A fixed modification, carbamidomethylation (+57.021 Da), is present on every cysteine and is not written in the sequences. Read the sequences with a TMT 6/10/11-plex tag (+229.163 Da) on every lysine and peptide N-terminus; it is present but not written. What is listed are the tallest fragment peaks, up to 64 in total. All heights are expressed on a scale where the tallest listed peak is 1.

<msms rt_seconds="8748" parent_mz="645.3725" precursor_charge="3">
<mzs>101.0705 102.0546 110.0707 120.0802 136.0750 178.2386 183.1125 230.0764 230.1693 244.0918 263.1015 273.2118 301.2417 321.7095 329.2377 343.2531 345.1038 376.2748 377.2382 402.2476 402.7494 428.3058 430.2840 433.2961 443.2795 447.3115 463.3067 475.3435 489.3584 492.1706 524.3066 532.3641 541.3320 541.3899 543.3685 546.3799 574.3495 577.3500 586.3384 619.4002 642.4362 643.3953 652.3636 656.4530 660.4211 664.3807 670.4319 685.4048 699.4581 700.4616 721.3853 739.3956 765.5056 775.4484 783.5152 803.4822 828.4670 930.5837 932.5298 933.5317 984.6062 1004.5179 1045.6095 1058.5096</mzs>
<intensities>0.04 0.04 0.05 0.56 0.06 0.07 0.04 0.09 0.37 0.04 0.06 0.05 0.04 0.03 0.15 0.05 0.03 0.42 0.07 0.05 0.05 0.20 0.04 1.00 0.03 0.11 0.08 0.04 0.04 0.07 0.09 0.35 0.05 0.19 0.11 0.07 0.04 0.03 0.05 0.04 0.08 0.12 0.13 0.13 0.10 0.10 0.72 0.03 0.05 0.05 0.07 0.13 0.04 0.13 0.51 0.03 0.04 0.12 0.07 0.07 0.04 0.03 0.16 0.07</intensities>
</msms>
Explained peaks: 101.0705 -> Q immonium, 102.0546 -> E immonium, 120.0802 -> F immonium, 230.0764 -> int DN, 230.1693 -> tag ion, 244.0918 -> int DQ, 263.1015 -> int FD, 301.2417 -> a1+, 329.2377 -> b1+, 345.1038 -> int DND, 376.2748 -> y1+, 428.3058 -> b2+, 433.2961 -> y2+, 492.1706 -> int FDND, 532.3641 -> y3+, 541.3899 -> b3+, 642.4362 -> a4+, 643.3953 -> y4-NH3+, 660.4211 -> y4+, 670.4319 -> b4+, 765.5056 -> b5-H2O+, 775.4484 -> y5+, 783.5152 -> b5+, 930.5837 -> b6+, 1004.5179 -> y7+, 1045.6095 -> b7+
Rank 1: VVIELFDNDQVGK (prob. 0.99)
Modifications: only the fixed ones
Monoisotopic mass: 1933.0926 Da
Bond coverage: 12 of 12
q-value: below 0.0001
Source protein: C2 domain-containing protein (MYOF, A0ABI7XJ63)
Taxon: Felis catus
Order not fixed by the main ion series: none

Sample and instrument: Taxonomy: Felis catus. Experimental condition: material: kidney cortex. The proteins were cleaved with trypsin. Measured on Orbitrap Fusion Lumos.